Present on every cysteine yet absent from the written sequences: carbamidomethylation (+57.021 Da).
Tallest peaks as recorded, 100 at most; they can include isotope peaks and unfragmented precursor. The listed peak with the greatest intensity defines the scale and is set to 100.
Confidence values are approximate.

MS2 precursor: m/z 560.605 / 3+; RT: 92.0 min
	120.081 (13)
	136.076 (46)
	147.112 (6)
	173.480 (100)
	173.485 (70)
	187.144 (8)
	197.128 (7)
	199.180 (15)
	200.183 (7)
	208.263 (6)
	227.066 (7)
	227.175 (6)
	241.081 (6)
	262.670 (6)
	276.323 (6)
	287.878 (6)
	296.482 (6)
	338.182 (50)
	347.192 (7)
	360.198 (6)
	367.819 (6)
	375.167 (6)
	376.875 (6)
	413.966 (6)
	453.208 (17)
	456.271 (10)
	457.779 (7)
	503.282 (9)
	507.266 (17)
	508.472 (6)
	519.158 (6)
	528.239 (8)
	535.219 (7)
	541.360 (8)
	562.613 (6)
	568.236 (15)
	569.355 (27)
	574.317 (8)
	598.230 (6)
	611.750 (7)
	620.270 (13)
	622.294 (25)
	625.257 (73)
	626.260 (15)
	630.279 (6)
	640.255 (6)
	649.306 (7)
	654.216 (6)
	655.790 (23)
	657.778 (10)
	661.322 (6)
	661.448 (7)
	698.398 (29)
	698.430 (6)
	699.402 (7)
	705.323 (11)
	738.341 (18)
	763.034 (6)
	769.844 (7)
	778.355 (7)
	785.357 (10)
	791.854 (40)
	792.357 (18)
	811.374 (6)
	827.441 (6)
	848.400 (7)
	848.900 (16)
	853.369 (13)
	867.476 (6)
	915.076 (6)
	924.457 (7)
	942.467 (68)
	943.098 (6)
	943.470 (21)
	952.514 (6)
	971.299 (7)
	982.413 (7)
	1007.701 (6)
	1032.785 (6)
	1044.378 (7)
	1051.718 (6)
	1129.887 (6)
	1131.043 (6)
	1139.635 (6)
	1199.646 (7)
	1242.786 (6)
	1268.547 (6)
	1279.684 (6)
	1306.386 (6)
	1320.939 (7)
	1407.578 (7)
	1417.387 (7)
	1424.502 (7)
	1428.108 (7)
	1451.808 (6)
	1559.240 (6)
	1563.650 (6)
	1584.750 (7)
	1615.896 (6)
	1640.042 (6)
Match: RLWLEEDLGDDYR, probability 99%
Monoisotopic mass: 1678.7951 Da
Intensity explained: 35%
Bonds covered: 9 of 12
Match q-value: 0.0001
Order taken from the database: R1-W3, Y12-R13
Peaks accounted for:
- 338.182: y2
- 453.208: y3
- 568.236: y4
- 625.257: y5
- 738.341: y6
- 853.369: y7
- 982.413: y8
- 456.271: b3
- 569.355: b4
- 698.398: b5
- 827.441: b6
- 942.467: b7
- 924.457: b7-H2O
- 541.360: a4
- 136.076: Imm-Y
- 626.260: y5 isotope
- 699.402: b5 isotope
- 943.470: b7 isotope

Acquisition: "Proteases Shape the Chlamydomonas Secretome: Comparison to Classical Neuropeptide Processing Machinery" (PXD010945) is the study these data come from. Derived from Chlamydomonas reinhardtii. The sample: material: soluble secretome of mating gametes; extract: SDS-PAGE gel slice, tryptic digest. Peptides were generated by digestion with trypsin. Fragmentation was carried out by HCD, with Orbitrap Fusion as the instrument.